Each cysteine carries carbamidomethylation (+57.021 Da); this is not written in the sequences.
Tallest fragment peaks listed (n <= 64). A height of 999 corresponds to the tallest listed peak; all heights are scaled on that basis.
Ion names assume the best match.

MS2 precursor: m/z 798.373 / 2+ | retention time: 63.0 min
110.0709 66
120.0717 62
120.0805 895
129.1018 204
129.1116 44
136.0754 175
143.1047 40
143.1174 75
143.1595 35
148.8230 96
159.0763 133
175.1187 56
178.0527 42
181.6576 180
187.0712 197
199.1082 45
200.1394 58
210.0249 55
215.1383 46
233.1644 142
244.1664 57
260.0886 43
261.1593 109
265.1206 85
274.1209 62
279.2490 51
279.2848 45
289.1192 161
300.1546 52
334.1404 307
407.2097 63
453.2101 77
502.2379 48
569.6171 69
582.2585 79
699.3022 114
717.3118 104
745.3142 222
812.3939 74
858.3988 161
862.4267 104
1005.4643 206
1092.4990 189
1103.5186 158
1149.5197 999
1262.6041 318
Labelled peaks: 175.1187 = y1 +R | 453.2101 = y3 +YS(fo) | 745.3142 = y5 +YE | 858.3988 = y6 +L | 1005.4643 = y7 +F | 1092.4990 = y8 +S | 1149.5197 = y9 +G | 1262.6041 = y10 +L | 187.0712 = b2 +DA | 334.1404 = b3 +F | 159.0763 = a2 | 233.1644 = int(FL-CO) | 261.1593 = int(FL) | 120.0805 = F immonium | 136.0754 = Y immonium
Putative peptide: DAFLGSFLYEYS(fo)R [0.90]
Mods: formylation on S12
Formula: C75H102N16O23
Bonds covered: 9 of 12
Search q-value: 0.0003
Residues whose order the peaks leave open: D1-A2, Y9-E10, Y11-S12

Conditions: Organism of origin: Mus musculus. The sample: material: keratinocytes; genotype: Cre-inducible TurboID-MAP3K1 transgenic. The proteins were cleaved with trypsin. Spectra were recorded on Orbitrap Eclipse using HCD fragmentation.